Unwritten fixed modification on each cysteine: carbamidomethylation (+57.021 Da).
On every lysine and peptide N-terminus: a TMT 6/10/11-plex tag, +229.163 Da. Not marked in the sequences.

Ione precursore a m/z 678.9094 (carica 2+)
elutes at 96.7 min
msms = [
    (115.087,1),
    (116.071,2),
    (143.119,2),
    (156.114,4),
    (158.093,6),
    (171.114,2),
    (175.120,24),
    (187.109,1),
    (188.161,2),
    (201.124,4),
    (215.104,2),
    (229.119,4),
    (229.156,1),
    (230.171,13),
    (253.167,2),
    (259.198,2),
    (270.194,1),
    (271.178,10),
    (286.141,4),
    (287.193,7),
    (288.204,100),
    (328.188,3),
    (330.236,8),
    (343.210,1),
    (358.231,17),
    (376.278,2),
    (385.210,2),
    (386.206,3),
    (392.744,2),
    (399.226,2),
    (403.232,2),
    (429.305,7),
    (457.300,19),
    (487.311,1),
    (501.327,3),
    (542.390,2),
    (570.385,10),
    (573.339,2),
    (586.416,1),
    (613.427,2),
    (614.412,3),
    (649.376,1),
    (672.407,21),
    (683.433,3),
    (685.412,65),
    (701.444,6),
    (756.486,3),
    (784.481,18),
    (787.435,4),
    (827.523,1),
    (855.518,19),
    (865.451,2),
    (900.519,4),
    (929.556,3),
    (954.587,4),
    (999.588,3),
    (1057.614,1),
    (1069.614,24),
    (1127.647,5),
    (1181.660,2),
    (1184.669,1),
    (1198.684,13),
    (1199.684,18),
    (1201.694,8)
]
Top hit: GAVLDVAVDLR
Reliability: confident, 99%
Modifications: only the fixed ones
Chemical formula: C57[13C]4H106N15[15N]O18
Bond coverage: 10 of 10
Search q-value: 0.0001
Protein match: dTDP-4-dehydrorhamnose 3,5-epimerase (Dhaf_4471, B8FVS1)
Location: 79-89
Organism: Desulfitobacterium hafniense
Observed mass: 1355.804 Da
Peak identities: 143.119 [AV-CO internal], 158.093 [y1-NH3], 171.114 [AV internal], 175.120 [y1], 187.109 [DV-CO internal], 201.124 [LD-CO internal], 215.104 [DV internal], 229.119 [LD internal], 230.171 [tag ion], 259.198 [a1], 270.194 [y2-H2O], 271.178 [y2-NH3], 286.141 [DVA internal], 287.193 [b1], 288.204 [y2], 328.188 [VLD internal], 330.236 [a2], 358.231 [b2], 385.210 [DVAV internal], 386.206 [y3-NH3], 399.226 [AVLD internal], 403.232 [y3], 429.305 [a3], 457.300 [b3], 542.390 [a4], 570.385 [b4], 573.339 [y5], 672.407 [y6], 685.412 [b5], 756.486 [a6], 784.481 [b6], 787.435 [y7], 827.523 [a7], 855.518 [b7], 900.519 [y8], 954.587 [b8], 999.588 [y9], 1069.614 [b9]

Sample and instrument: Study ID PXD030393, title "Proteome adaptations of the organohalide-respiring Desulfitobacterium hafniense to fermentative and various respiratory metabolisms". The material is from Desulfitobacterium hafniense DCB-2. Experimental condition: strain: DCB-2; material: cells; extract: OFF-Gel peptide fraction; fraction: 01. Protein digestion was performed with trypsin. How were the spectra acquired? On Orbitrap Fusion Lumos, using HCD.